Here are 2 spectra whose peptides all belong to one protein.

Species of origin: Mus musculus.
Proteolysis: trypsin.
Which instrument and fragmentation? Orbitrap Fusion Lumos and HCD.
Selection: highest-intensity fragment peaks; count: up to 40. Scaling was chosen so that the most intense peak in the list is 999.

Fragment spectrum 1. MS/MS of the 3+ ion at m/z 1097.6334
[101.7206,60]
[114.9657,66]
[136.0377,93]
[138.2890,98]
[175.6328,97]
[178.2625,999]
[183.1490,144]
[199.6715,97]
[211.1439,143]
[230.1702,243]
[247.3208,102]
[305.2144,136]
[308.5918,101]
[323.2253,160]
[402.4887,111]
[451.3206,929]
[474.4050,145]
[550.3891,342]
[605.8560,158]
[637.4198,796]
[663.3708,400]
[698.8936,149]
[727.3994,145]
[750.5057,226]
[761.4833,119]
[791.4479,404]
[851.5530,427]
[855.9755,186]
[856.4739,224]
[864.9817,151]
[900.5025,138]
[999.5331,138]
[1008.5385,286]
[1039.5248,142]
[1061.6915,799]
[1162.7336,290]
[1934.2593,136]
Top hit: SK[+304.2071]EAWDAGK[+304.2071]FASEITPITISVK[+304.2071]
ID confidence: confident
Annotated peaks:
y1 451.3206
y7 1061.6915
y3 637.4198
y5 851.5530
b9^2+ 791.4479
y2 550.3891
y8 1162.7336
b13^2+ 1008.5385
y4 750.5057
b10-NH3^2+ 856.4739
b10-H2O^2+ 855.9755
b10^2+ 864.9817
int(PI-CO) 183.1490
int(PI) 211.1439
b11^2+ 900.5025
b13-H2O^2+ 999.5331
tag ion 305.2144

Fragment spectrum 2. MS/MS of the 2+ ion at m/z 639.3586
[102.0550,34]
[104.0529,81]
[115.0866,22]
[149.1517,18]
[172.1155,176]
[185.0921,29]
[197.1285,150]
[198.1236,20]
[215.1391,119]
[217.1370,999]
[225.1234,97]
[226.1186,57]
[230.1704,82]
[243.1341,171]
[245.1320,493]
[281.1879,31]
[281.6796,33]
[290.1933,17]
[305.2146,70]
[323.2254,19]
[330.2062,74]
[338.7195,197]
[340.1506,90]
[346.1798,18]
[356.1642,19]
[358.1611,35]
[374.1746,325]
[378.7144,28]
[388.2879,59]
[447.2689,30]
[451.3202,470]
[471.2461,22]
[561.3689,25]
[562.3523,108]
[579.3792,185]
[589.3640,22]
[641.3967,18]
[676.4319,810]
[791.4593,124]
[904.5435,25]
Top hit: MLEIDPQK[+304.2071]
ID confidence: confident
Annotated peaks:
a2 217.1370
y3 676.4319
b2 245.1320
y1 451.3202
b3 374.1746
y2 579.3792
int(LE) 243.1341
y4 791.4593
int(LE-CO) 215.1391
y2-NH3 562.3523
int(LE-H2O) 225.1234
int(EID-H2O) 340.1506
M immonium 104.0529
tag ion 305.2146
int(PQ) 226.1186
int(EID) 358.1611
E immonium 102.0550
y2-H2O 561.3689
y5 904.5435
int(LEID) 471.2461
int(PQ-CO) 198.1236
b3-H2O 356.1642
a3 346.1798

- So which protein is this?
  Acetyl-CoA acetyltransferase, mitochondrial (Acat1, Q8QZT1).

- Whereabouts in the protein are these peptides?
  SKEAWDAGKFASEITPITISVK (219-240), MLEIDPQK (363-370).

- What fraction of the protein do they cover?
  Of 424 residues, they cover 30 (7%).